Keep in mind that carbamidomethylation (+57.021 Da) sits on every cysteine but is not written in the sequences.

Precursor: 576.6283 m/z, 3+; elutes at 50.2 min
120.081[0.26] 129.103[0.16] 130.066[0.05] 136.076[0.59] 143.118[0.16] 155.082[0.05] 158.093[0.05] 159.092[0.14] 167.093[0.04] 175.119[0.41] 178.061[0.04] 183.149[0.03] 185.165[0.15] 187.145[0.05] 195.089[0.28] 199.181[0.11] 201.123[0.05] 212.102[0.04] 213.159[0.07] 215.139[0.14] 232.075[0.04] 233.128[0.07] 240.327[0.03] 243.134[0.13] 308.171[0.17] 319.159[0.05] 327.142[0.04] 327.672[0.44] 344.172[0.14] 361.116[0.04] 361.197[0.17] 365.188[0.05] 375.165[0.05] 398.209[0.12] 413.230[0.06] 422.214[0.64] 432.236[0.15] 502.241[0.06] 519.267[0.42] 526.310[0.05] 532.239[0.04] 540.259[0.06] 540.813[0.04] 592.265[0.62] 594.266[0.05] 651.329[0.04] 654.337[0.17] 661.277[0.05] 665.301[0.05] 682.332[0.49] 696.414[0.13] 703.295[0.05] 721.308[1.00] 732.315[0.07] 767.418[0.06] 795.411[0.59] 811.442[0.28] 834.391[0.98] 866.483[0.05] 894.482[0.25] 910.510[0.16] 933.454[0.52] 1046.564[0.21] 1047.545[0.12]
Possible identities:
* GHINPYLVLECAWR (secure, 99%)
Formula: C79H118N22O20S
Precursor mass error: +1.0 ppm
Cleavages seen: 12 of 13
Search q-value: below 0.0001
Protein match: Transformation/transcription domain-associated protein (TRRAP, Q9Y4A5)
Neutral mass: 1726.863 Da
Order not fixed by the main ion series: G1-H2
Fragment annotation: {"y5": 721.308, "y6": 834.391, "b4": 422.214, "y4": 592.265, "immonium Y": 136.076, "b7": 795.411, "y7": 933.454, "b6": 682.332, "b5": 519.267, "y1": 175.119, "b2": 195.089, "b8": 894.482, "b3": 308.171, "y2": 361.197, "a6": 654.337, "internal LV-28": 185.165, "y3": 432.236, "y2-17": 344.172, "internal LE-28": 215.139, "immonium W": 159.092, "internal LE": 243.134, "b7(2+)": 398.209, "internal LV": 213.159, "b5-17": 502.241, "a7": 767.418, "internal NPY": 375.165, "a8": 866.483, "y5-18": 703.295, "b6-17": 665.301, "y1-17": 158.093, "internal NP": 212.102, "a2": 167.093, "internal CA": 232.075, "internal ECA": 361.116}

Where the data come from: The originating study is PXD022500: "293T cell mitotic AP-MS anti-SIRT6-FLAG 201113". The analysed material came from Homo sapiens. Conditions of this sample: strain: HEK293T; material: cells; treatment: paclitaxel (mitotic arrest); time: mitosis; medium: DMEM with 10% fetal bovine serum; extract: anti-FLAG immunoprecipitation, in-gel digest. Protease for the digest: trypsin. Mass spectrometer Q Exactive HF, fragmentation HCD.